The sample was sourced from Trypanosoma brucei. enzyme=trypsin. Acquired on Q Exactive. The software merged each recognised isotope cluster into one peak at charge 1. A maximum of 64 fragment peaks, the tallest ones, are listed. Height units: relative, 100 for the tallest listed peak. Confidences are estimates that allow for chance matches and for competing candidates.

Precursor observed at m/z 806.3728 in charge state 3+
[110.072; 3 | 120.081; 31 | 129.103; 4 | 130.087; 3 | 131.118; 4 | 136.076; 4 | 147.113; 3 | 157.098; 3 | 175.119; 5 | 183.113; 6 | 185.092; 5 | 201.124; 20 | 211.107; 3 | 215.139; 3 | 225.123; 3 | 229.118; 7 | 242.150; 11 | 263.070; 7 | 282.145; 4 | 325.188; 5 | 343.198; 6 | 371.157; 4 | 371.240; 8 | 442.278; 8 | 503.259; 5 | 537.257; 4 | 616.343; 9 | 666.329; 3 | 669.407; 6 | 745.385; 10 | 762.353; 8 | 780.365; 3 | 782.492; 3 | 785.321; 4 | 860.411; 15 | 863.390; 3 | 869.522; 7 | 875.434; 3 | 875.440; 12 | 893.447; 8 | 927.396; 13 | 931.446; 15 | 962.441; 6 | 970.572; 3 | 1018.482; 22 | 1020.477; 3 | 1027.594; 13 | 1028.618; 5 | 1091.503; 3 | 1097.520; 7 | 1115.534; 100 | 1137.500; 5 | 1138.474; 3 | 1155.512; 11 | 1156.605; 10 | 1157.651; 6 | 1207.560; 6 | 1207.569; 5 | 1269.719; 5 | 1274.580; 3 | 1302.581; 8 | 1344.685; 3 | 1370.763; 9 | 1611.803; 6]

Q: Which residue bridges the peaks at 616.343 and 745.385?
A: A difference of 129.042 is observed; it matches glutamate (E), residue mass 129.043.

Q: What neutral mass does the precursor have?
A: The neutral mass is 2416.097 Da, from (m/z − 1.00728) × 3.

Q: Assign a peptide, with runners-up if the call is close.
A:
#1 EVAAGHTNIM(ox)DFPSADEIRVND, probability 99%

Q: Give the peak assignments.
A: 1115.53 y10, 120.08 Imm-F, 1018.48 y9, 201.12 a2, 931.45 y8, 860.41 y7, 242.15 internal-VAA, 1155.51 b11, 745.39 y6, 616.34 y5, 762.35 b8-H2O, 893.45 b9, 1302.58 b12, 1097.52 y10-H2O, 263.07 internal-M(ox)D, 229.12 b2, 185.09 internal-PS, 1137.50 b11-H2O, 503.26 y4, 282.15 b3-H2O, 371.16 internal-PSAD, 780.37 b8, 666.33 b7, 1274.58 a12, 110.07 Imm-H, 157.10 internal-PS-CO, 875.43 b9-H2O, 211.11 b2-H2O

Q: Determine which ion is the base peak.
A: The ion at m/z 1115.534 is y10, corresponding to the last 10 residues (PSADEIRVND), charge 1+.

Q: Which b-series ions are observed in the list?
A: b2, b7, b8, b9, b11 and b12.

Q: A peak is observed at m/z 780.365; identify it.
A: m/z 780.365 is identified as b8, representing the first 8 residues (EVAAGHTN), charge 1+.